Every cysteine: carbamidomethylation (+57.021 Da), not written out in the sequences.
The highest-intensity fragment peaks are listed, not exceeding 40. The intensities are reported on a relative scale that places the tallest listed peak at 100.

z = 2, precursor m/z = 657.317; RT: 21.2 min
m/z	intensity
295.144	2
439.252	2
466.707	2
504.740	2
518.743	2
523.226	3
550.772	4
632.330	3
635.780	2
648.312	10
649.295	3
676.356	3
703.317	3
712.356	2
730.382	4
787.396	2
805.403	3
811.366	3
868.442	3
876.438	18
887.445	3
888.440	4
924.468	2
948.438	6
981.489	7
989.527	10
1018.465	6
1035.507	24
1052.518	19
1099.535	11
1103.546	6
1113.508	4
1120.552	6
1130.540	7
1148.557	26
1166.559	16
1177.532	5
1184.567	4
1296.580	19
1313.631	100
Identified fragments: [(730.382, "y6"), (924.468, "y8"), (981.489, "y9"), (1052.518, "y10"), (1166.559, "y11"), (811.366, "b8"), (948.438, "b9"), (1148.557, "b11"), (1035.507, "y10-17"), (1018.465, "b10-17"), (1130.540, "b11-18"), (1120.552, "a11"), (648.312, "precursor-18^2"), (1313.631, "precursor")]
Peptide: FNAGGHINHSLF
Estimated confidence: very high
Mods: none; Matched intensity: 65%; Backbone bonds with an ion: 8 of 11; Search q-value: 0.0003; Observed mass: 1312.619 Da; Cleavage: one end was not made by the enzyme

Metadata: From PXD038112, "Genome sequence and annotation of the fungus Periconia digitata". Material from Periconia digitata was analysed. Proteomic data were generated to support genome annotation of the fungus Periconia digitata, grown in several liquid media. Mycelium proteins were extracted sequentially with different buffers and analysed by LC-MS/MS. The sample: strain: Y3 (CNCM I-4278); material: mycelium. Proteolysis: trypsin. The experiment used timsTOF Pro as its mass spectrometer.